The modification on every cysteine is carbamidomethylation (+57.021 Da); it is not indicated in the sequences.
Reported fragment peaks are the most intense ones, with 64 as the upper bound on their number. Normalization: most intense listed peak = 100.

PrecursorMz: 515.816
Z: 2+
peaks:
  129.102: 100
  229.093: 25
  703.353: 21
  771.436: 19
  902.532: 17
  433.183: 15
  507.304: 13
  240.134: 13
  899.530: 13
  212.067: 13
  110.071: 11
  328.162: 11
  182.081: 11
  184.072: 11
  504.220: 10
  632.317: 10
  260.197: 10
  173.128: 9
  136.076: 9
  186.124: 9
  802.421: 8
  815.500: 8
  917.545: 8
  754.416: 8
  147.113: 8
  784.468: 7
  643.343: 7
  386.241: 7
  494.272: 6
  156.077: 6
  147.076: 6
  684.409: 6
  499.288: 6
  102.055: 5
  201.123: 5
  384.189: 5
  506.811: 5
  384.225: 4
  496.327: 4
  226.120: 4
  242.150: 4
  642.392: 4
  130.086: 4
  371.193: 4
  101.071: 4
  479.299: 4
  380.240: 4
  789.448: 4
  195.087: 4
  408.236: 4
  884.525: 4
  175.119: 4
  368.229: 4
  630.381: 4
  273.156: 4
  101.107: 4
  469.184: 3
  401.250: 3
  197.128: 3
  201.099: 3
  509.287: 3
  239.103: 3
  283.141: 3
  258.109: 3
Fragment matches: 260.20 is y2 +KL, 630.38 is y5 +LQE, 815.50 is y7 +GK, 902.53 is y8 +S, 273.16 is b3 +KSG, 401.25 is b4 +K, 642.39 is b6 +LQ, 771.44 is b7 +E, 899.53 is b8 +K, 499.29 is y4-H2O, 884.53 is y8-H2O, 384.23 is b4-NH3, 496.33 is b5-H2O, 754.42 is b7-NH3, 101.11 is a1, 506.81 is precursor-H2O^2, 507.30 is precursor-NH3^2, 371.19 is int. LQE, 386.24 is int. SGKL, 101.07 is Q immonium, 102.06 is E immonium
Candidate: KSGKLQEKL (0.99)
Molecular formula: C45H83N13O14
Explained intensity: 26%
Bonds covered: 7 of 8
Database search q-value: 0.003
Stretches of unproven order: L5-Q6

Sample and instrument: The analysed material came from Caenorhabditis elegans. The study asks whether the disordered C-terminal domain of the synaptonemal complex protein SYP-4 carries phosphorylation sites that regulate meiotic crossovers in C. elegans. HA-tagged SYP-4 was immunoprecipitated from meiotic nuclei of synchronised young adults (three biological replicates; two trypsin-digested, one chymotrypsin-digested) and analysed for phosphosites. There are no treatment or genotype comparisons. Experimental condition: strain: syp-4::ha(ie29); gfp::cosa-1(meIs8); genotype: HA-tagged SYP-4, GFP-tagged COSA-1; material: meiotic nuclei from germline; time: young adult (48 hours after L1); medium: peptone-enriched nematode growth medium with E. coli OP50; treatment: bait: anti-HA antibody (SYP-4::HA); extract: anti-HA immunoprecipitation, in-gel digestion. Digestion enzyme: chymotrypsin.